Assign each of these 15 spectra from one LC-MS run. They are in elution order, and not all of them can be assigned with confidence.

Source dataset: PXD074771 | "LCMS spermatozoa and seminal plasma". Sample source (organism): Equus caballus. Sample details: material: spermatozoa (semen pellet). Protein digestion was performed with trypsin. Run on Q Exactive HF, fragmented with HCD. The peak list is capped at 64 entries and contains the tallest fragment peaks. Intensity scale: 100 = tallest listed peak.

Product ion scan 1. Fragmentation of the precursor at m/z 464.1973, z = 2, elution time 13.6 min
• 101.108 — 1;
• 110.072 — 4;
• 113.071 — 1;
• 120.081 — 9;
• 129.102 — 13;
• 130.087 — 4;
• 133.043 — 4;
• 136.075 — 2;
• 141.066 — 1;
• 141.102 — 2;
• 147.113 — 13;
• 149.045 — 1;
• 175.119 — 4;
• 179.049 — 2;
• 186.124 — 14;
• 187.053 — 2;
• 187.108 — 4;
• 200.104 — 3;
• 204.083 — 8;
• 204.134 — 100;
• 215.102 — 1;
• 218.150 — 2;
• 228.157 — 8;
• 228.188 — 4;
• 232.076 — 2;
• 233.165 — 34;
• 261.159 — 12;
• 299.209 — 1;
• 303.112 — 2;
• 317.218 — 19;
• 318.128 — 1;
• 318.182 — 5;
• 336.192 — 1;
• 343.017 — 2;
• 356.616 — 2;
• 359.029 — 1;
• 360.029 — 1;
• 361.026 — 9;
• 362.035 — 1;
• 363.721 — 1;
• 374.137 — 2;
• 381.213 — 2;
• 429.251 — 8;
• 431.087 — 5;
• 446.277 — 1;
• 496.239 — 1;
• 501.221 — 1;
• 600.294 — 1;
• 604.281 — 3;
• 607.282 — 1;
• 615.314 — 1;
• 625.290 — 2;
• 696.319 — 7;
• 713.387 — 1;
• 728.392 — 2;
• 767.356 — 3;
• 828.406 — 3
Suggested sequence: C(cam)AAEDYAK (98%)
Modifications: carbamidomethylation on C1
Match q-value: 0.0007
Specificity: one end was not made by the enzyme
Peak assignments:
129.10,y1-H2O
147.11,y1
204.08,a2
696.32,y6
130.09,y1-NH3
133.04,a1
767.36,y7
625.29,y5
381.21,y3
218.15,y2
232.08,b2
136.08,Y immonium
303.11,b3
496.24,y4
101.11,K immonium

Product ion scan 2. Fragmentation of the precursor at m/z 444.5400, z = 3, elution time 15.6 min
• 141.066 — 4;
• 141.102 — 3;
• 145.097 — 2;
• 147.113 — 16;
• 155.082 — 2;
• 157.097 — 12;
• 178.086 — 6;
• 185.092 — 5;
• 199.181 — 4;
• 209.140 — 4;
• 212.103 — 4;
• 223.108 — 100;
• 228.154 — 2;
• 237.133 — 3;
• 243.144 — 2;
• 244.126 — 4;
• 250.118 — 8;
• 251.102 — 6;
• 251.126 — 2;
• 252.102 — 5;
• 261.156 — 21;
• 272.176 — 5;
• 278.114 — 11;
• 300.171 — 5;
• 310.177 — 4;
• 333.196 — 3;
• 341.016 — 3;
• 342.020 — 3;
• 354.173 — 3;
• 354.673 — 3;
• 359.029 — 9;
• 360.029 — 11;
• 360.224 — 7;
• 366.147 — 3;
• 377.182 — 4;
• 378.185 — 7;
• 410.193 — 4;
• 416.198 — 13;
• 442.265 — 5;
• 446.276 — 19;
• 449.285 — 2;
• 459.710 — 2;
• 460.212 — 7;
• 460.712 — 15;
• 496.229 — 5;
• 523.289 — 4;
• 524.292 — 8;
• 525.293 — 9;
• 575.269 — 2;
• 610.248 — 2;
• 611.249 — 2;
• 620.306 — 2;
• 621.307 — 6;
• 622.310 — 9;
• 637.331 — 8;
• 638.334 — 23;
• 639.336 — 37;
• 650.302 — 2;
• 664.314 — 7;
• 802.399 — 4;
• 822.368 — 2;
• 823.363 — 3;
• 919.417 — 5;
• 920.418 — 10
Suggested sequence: SPGTAPDC(cam)HVYK (30%)
Peak assignments:
147.11,y1
157.10,a2
185.09,b2
310.18,y2
459.71,y7^2

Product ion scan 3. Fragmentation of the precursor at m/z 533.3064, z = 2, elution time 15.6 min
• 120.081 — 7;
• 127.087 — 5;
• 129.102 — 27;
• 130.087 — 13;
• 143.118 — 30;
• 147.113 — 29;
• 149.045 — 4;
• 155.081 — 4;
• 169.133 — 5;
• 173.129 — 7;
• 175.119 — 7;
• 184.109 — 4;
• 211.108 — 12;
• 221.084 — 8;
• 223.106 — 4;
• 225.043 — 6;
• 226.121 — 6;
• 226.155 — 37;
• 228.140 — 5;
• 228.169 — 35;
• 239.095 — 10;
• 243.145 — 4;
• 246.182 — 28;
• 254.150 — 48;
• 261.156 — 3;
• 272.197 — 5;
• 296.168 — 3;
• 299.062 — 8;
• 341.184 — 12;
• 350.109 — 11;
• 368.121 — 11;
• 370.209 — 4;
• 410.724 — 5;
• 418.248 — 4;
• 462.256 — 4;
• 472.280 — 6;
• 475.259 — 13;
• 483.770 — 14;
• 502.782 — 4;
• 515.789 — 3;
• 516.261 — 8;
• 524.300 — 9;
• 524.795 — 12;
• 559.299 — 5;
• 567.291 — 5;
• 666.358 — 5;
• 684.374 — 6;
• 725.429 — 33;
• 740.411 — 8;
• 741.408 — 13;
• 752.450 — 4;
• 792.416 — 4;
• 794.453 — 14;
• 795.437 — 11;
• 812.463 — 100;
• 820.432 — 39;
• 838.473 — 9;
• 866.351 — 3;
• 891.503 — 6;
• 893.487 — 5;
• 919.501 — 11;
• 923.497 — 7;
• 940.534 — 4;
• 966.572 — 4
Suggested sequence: (+26)-VQSPRPEVK (85%)
Modifications: an acetaldehyde adduct on the N-terminus
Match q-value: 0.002
Peak assignments:
812.46,y7
254.15,b2
820.43,b7
226.16,a2
228.17,y2-H2O
725.43,y6
147.11,y1
246.18,y2
129.10,y1-H2O
794.45,y7-H2O
130.09,y1-NH3
524.80,prec-NH3^2
341.18,b3
919.50,b8
795.44,y7-NH3
524.30,prec-H2O^2
923.50,y8-NH3
891.50,a8
472.28,y4
410.72,b7^2
462.26,y8-NH3^2
940.53,y8

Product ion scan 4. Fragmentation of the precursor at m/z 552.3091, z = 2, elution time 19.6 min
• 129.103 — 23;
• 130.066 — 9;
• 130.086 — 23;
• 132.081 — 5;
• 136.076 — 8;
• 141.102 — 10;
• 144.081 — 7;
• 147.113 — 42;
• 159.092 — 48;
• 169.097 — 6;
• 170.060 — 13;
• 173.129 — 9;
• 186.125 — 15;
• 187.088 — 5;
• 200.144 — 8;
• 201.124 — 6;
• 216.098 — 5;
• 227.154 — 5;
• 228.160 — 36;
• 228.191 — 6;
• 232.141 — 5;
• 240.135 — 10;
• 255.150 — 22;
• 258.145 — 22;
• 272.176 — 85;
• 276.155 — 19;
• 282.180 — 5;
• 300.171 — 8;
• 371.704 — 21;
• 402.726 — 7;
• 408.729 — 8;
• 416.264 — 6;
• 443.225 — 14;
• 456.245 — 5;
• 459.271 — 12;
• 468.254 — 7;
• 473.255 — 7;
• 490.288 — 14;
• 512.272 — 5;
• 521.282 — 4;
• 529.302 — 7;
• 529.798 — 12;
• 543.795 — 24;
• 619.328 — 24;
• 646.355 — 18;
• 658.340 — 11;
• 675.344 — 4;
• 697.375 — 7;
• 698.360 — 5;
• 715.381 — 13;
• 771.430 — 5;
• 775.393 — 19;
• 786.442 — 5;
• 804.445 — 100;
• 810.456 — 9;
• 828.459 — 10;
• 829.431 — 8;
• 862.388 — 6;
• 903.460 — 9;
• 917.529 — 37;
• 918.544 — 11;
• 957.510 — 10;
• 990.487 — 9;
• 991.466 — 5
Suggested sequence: WIK(cam)ETIEK (75%)
Peak assignments:
804.45,y6
272.18,a2
159.09,W immonium
147.11,y1
917.53,y7
619.33,y5
543.80,prec-NH3^2
130.09,y1-NH3
129.10,y1-H2O
258.15,y2-H2O
276.16,y2
490.29,y4
715.38,b5
459.27,y7^2
828.46,b6
957.51,b7
810.46,b6-H2O
300.17,b2
402.73,y6^2
468.25,b3-NH3
697.38,b5-H2O
473.26,y4-NH3
786.44,y6-H2O
698.36,b5-NH3

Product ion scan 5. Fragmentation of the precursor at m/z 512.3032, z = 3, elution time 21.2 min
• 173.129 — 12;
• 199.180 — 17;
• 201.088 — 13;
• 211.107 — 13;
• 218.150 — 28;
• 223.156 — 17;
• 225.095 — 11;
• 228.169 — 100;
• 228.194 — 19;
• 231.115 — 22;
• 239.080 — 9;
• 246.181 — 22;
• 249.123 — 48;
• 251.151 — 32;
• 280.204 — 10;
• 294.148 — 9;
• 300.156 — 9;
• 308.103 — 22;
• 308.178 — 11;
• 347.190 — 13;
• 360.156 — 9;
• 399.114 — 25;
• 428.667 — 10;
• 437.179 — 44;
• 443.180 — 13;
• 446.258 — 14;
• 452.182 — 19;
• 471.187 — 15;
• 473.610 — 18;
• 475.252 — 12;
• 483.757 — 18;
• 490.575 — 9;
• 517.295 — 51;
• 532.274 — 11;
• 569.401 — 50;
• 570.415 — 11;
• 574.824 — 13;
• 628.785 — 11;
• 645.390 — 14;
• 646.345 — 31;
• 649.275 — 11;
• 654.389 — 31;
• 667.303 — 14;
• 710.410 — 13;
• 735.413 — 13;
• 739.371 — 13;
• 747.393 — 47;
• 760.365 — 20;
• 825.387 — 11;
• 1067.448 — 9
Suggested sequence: VQHSTLK(cam)DPLIVK (30%); alternatively VQH(cam)STLKDPLIVK (10%)
Peak assignments under the best match:
228.17,y4-NH3^2
569.40,y5
654.39,y11^2
246.18,y2
483.76,b8^2
645.39,y11-H2O^2
211.11,b2-NH3
532.27,b9^2

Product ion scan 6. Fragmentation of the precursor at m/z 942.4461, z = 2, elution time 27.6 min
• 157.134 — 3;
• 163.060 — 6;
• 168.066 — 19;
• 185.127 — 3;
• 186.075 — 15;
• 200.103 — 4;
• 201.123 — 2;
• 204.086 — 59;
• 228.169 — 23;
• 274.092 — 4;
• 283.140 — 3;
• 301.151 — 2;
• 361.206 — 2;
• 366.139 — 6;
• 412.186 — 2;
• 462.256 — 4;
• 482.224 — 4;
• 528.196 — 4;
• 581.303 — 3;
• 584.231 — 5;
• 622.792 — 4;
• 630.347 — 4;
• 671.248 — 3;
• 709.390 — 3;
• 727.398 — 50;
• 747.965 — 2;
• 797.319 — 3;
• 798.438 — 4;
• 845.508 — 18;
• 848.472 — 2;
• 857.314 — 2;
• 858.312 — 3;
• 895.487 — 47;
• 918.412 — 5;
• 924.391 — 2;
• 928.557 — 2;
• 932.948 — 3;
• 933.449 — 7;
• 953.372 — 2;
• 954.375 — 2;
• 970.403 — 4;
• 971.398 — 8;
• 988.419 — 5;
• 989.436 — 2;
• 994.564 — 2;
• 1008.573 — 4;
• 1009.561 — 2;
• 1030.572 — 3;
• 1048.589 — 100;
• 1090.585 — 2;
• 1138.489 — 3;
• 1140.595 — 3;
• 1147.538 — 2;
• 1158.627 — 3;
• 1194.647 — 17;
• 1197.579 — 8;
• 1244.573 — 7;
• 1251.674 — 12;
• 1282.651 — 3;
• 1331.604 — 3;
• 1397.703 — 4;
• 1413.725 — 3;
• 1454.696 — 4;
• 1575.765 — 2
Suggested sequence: QATQGDC(cam)NIPAPPATDVK via the M+1 peak (90%)
Modifications: carbamidomethylation on C7
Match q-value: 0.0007
Peak assignments:
727.40,y7
895.49,y9
228.17,y2-H2O
971.40,b9-NH3
933.45,prec-NH3^2
584.23,b6-NH3
988.42,b9
1008.57,y10
970.40,b9-H2O
1454.70,y14
482.22,internal PPATD
630.35,y6
462.26,y4
200.10,b2
798.44,y8
932.95,prec-H2O^2
1282.65,y12
1138.49,b11-H2O
709.39,y7-H2O
283.14,b3-H2O
858.31,b8-NH3
301.15,b3
412.19,b4-NH3
857.31,b8-H2O
361.21,y3

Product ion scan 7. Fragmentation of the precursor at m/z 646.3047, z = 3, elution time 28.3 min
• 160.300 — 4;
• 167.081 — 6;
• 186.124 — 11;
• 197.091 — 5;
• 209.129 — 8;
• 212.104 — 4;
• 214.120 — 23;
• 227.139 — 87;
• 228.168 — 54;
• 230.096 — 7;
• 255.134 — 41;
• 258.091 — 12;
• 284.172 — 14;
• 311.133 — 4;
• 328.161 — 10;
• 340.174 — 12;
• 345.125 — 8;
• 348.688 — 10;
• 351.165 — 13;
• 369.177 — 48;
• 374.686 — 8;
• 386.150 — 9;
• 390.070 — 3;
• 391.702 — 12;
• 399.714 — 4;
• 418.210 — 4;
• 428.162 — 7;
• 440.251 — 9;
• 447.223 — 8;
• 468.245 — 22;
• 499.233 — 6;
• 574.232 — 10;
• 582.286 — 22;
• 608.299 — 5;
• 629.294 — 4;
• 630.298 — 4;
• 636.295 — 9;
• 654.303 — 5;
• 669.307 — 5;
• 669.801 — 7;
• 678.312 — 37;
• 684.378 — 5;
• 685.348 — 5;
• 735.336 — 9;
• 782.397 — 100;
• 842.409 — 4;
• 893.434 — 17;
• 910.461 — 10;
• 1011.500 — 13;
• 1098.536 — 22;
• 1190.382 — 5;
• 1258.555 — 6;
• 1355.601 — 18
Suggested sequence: (+26)-EVNVNPC(cam)STQPC(cam)QLHK (90%)
Modifications: an acetaldehyde adduct on the N-terminus, carbamidomethylation on C7 and carbamidomethylation on C12
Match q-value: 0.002
Peak assignments:
782.40,y6
227.14,a2
369.18,b3
255.13,b2
678.31,y11^2
214.12,internal VN
468.25,b4
1098.54,y9
582.29,b5
893.43,y7-NH3
284.17,y2
1011.50,y8
351.17,b3-H2O
258.09,internal PC(cam)
391.70,y6^2
186.12,internal VN-CO
910.46,y7
574.23,internal PC(cam)STQ
328.16,internal NVN
636.30,internal PC(cam)QLH
735.34,y12^2
386.15,internal QPC(cam)
440.25,a4
345.13,internal PC(cam)S
447.22,y7-NH3^2
669.80,y11-NH3^2
230.10,internal PC(cam)-CO
1258.56,y10
499.23,internal PC(cam)QL
669.31,y11-H2O^2
685.35,y5
212.10,internal NP

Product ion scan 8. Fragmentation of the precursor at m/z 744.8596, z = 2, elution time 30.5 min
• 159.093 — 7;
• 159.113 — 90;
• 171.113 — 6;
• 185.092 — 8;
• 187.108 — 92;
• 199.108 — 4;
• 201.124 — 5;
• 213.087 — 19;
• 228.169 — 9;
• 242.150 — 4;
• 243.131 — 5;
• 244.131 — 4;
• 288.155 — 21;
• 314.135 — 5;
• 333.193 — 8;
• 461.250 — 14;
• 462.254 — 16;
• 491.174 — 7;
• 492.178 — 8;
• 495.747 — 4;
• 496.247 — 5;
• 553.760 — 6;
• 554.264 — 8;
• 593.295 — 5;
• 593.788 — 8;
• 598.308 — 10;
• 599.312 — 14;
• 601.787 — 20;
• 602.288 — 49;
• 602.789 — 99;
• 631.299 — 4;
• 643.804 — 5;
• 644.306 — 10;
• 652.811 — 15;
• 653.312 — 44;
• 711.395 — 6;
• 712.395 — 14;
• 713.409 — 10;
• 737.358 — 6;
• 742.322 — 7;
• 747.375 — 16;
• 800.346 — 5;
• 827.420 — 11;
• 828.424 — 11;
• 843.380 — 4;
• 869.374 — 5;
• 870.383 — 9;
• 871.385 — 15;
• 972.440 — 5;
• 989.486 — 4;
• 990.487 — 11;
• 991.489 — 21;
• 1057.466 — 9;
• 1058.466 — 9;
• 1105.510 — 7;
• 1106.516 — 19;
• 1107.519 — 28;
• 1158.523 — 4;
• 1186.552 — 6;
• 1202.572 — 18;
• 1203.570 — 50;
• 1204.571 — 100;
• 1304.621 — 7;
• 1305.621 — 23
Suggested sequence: SVTPDYDLHGAWK (99%)
Modifications: none
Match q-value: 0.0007
Specificity: one end was not made by the enzyme
Peak assignments:
187.11,b2
159.11,a2
288.16,b3
461.25,y4
598.31,y5
333.19,y2
159.09,W immonium
491.17,internal PDYD
711.40,y6
314.14,internal TPD
989.49,y8

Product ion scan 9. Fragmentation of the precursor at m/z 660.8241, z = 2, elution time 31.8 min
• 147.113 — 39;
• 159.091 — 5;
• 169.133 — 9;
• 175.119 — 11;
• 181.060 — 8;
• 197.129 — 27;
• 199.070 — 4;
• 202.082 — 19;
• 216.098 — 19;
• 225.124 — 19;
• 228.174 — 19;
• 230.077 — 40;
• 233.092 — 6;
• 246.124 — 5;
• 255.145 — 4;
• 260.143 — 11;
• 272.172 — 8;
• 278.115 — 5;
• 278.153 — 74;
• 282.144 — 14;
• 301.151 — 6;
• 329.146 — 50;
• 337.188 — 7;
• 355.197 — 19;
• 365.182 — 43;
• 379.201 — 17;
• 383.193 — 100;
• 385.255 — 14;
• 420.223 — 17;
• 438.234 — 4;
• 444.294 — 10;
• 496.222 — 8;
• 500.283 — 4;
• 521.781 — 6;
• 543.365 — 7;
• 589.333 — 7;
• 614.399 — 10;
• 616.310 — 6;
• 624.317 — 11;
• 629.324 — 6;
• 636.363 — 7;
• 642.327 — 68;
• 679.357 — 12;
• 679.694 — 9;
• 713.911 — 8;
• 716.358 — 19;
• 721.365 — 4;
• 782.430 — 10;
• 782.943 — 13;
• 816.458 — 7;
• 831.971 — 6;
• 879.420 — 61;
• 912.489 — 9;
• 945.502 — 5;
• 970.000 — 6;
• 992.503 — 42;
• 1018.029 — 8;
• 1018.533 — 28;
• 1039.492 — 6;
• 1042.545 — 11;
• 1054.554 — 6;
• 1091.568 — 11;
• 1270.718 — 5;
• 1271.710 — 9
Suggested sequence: NN(deam)VIYSEDLPR (65%); alternatively N(deam)NVIYSEDLPR (35%)
Peak assignments under the best match:
879.42,y7
329.15,b3
992.50,y8
230.08,b2
716.36,y6
202.08,a2
385.26,y3
175.12,y1
1091.57,y9
272.17,y2
301.15,a3
629.32,y5
255.15,y2-NH3
500.28,y4

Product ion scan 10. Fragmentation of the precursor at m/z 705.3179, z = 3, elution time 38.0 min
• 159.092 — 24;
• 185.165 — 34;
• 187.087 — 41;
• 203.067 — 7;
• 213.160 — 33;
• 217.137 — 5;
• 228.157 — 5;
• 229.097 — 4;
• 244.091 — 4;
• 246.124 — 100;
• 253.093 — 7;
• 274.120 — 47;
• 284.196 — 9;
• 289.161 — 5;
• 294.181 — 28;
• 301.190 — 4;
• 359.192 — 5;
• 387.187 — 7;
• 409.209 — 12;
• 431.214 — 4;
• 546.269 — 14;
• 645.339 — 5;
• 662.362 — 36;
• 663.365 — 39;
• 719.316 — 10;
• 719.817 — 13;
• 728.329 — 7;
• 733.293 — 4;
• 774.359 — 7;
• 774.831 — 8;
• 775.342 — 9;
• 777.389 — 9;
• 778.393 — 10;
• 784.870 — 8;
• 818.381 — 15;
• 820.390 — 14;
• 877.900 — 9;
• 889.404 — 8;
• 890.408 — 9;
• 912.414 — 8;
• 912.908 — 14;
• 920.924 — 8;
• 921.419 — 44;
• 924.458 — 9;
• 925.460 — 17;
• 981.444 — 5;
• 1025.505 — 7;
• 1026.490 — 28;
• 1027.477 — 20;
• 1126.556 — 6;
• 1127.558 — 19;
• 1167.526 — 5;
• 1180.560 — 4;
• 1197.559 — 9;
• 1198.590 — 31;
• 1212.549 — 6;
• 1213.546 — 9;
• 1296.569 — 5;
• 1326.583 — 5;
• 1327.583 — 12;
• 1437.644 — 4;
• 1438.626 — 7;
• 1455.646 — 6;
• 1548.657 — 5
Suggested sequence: SWSDAIQNWHDEVHDFK (99%)
Modifications: none
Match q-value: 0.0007
Specificity: one end was not made by the enzyme
Peak assignments:
246.12,a2
274.12,b2
294.18,y2
159.09,W immonium
546.27,y4
912.91,y15-NH3^2 13C
719.82,y11-NH3^2 13C
409.21,y3
719.32,y11-NH3^2
890.41,y7 13C
912.41,y15-NH3^2
920.92,y15^2
889.40,y7
387.19,internal SDAI
1212.55,y9
645.34,y5
1326.58,y10
1437.64,y11-NH3

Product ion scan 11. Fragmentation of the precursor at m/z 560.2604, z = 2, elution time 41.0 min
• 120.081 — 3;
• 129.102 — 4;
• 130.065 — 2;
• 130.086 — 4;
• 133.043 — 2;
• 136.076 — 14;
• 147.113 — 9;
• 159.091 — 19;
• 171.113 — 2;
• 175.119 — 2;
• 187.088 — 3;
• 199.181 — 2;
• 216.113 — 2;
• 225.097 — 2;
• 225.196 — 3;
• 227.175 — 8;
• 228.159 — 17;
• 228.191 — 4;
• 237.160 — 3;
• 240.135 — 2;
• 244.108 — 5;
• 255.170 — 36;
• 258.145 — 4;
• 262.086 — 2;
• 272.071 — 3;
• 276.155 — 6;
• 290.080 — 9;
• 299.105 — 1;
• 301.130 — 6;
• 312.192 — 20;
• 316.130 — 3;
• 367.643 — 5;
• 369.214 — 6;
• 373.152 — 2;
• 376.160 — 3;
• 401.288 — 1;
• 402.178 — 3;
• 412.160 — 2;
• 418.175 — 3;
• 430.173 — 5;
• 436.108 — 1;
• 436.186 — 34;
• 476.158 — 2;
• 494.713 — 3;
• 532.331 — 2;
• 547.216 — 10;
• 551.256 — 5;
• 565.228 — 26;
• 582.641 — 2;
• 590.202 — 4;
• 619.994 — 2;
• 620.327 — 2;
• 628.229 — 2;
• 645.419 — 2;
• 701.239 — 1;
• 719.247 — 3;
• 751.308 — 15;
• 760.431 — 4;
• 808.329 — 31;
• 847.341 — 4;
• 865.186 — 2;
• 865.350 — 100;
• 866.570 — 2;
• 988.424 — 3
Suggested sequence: (fo)-IIGGWEC(cam)EK (80%)
Peak assignments:
865.35,y7
255.17,b2
436.19,y3
808.33,y6
565.23,y4
312.19,b3
159.09,W immonium
751.31,y5
547.22,y4-H2O
147.11,y1
290.08,internal EC(cam)
227.18,a2
369.21,b4
301.13,internal GGW
276.16,y2
430.17,internal GGWE
244.11,internal GW
551.26,prec-H2O^2
367.64,y5-NH3^2
258.15,y2-H2O
847.34,y7-H2O
129.10,y1-H2O
130.09,y1-NH3
316.13,internal WE
237.16,b2-H2O
376.16,y5^2
418.18,y3-H2O
272.07,internal EC(cam)-H2O
133.04,C(cam) immonium
476.16,internal WEC(cam)
171.11,internal IG
373.15,internal GWE
262.09,internal EC(cam)-CO
216.11,internal GW-CO

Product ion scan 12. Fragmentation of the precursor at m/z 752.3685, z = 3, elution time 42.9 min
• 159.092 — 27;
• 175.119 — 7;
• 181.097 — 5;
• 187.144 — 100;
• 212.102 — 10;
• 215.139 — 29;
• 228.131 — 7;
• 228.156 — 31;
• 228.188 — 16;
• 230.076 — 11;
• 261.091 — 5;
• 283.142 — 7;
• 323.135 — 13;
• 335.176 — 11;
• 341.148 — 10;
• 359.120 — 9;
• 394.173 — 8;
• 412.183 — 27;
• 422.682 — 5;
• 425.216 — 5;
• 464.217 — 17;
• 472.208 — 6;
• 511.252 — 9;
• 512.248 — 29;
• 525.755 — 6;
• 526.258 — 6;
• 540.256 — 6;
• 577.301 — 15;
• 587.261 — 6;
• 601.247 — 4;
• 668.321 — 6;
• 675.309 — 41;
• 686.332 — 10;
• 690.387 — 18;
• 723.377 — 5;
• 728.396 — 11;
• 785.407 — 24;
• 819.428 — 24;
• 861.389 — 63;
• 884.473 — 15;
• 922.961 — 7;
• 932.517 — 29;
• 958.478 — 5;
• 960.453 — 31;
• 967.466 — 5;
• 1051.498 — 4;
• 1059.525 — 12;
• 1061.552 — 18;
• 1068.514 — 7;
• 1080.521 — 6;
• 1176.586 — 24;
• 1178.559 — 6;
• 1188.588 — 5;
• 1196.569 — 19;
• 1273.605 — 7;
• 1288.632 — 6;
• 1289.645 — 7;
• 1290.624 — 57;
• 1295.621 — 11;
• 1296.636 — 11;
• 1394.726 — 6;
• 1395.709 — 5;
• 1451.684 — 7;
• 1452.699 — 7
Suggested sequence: (fo)-TPNAVVGHYTQVVWYSSYR (65%); alternatively T(fo)PNAVVGHYTQVVWYSSYR (15%)
Peak assignments under the best match:
861.39,y6
675.31,y5
960.45,y7
512.25,y4
159.09,W immonium
412.18,b4
1196.57,b11
323.14,b3-H2O
1059.53,y8
1295.62,b12
341.15,b3
511.25,b5
394.17,b4-H2O
283.14,internal PNA
1289.65,y10 13C
1452.70,y11 13C
1451.68,y11
175.12,y1
1068.51,b10
1288.63,y10
1178.56,b11-H2O
526.26,b10-H2O^2 13C
525.76,b10-H2O^2
1394.73,b13
422.68,y6-NH3^2
425.22,y3
967.47,b9
1051.50,b10-NH3

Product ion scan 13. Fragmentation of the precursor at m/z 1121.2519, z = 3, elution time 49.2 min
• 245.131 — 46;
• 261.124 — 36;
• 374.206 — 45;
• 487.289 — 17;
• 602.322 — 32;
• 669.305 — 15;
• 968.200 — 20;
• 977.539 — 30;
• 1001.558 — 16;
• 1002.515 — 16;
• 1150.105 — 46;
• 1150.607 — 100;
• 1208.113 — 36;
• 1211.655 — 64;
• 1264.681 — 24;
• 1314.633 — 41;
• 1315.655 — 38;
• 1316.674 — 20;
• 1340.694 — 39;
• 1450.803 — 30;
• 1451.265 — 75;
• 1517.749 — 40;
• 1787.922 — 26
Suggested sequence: MLSQPYLLDPSITLGQYVEPHGVSVVDFVR via the M+2 peak (60%)
Peak assignments:
1150.61,y21^2 13C
1211.66,y11
1150.11,y21^2
245.13,b2
374.21,internal PYL
1340.69,y12
602.32,internal PYLLD
977.54,y9
1787.92,y16
487.29,internal PYLL

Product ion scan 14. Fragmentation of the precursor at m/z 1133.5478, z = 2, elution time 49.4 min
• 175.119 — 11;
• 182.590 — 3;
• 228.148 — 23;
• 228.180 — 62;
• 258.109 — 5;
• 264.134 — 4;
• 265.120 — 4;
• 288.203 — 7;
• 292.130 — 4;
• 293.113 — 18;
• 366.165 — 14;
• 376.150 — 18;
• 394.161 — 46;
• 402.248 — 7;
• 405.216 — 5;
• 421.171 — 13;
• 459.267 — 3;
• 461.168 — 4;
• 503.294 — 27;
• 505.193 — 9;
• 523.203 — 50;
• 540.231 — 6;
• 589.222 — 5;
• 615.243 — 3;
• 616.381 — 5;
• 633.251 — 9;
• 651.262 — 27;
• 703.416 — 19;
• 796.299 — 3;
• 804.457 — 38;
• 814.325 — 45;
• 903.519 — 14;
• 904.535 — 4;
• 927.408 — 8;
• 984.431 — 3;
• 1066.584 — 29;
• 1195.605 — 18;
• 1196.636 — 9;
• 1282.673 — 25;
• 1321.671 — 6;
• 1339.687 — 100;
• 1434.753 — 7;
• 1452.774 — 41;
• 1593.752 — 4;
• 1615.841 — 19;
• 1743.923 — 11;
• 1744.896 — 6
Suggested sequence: (fo)-TTYEQYLGSEYVTSITNLR (85%)
Modifications: formylation on the N-terminus
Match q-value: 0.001
Peak assignments:
1339.69,y12
523.20,b4
394.16,b3
814.33,b6
1452.77,y13
804.46,y7
1066.58,y9
503.29,y4
651.26,b5
1282.67,y11
703.42,y6
1615.84,y14
376.15,b3-H2O
293.11,internal YE
366.17,a3
903.52,y8
421.17,internal YEQ
175.12,y1
633.25,b5-H2O
505.19,b4-H2O
927.41,b7
402.25,y3
288.20,y2
1434.75,y13-H2O
1321.67,y12-H2O
258.11,internal EQ
616.38,y5
405.22,internal QYL
264.13,internal QY-CO
265.12,internal TY
292.13,internal QY
984.43,b8

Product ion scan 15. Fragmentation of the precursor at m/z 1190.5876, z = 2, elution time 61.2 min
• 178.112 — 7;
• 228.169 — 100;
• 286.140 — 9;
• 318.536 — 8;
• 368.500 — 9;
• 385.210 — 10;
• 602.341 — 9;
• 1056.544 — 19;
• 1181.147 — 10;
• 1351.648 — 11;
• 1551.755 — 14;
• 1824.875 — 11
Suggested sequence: GVEVVAC(cam)LTVNDVFVTEEWGR via the M+1 peak (90%)
Modifications: carbamidomethylation on C7
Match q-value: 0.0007
Peak assignments:
1551.76,y13
1351.65,y11
1824.88,y15
385.21,b4
286.14,b3